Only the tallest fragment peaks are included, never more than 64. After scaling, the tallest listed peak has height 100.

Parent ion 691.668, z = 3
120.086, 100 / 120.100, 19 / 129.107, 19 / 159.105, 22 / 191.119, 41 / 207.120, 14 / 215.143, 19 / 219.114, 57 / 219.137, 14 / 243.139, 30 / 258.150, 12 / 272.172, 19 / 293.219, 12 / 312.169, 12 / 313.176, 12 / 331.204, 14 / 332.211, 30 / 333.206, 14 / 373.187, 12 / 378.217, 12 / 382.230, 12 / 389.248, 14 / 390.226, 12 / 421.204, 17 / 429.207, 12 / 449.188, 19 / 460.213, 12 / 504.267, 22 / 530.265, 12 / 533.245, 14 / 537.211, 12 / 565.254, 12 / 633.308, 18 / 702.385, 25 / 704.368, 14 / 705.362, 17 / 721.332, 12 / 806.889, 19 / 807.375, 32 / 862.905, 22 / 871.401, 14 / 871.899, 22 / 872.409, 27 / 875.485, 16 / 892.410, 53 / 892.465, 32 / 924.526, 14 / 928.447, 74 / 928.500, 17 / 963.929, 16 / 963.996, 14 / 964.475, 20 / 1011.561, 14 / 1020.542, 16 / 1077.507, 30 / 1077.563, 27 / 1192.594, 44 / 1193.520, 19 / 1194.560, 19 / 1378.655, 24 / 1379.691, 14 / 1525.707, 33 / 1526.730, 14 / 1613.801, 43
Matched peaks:
191.119 → a2
219.114 → b2
258.150 → y2-18
389.248 → y3
429.207 → int(AEDL)
449.188 → int(FWD)
504.267 → y4
530.265 → b5-18
633.308 → y5
704.368 → y6
806.889 → y14(2+)
862.905 → y15-17(2+)
871.401 → y15(2+)
871.899 → y15(2+) iso1
872.409 → y15(2+) iso2
892.410 → y8
963.929 → b17(2+)
1020.542 → y9
1077.563 → y10
1192.594 → y11
1378.655 → y12
1525.707 → y13
1526.730 → y13 iso1
Proposed peptide: FALESFWDGKSTAEDLEK, probability 0.99
Elemental formula: C94H137N21O32
Calculated mass: 2071.9739 Da
Explained intensity: 39%
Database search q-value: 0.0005
Order not fixed by the main ion series: F1-A2, S11-T12, L16-E17

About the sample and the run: Species listed for the study: Arabidopsis thaliana and Zea mays. Proteins were digested with trypsin. Spectrometer: TripleTOF 5600.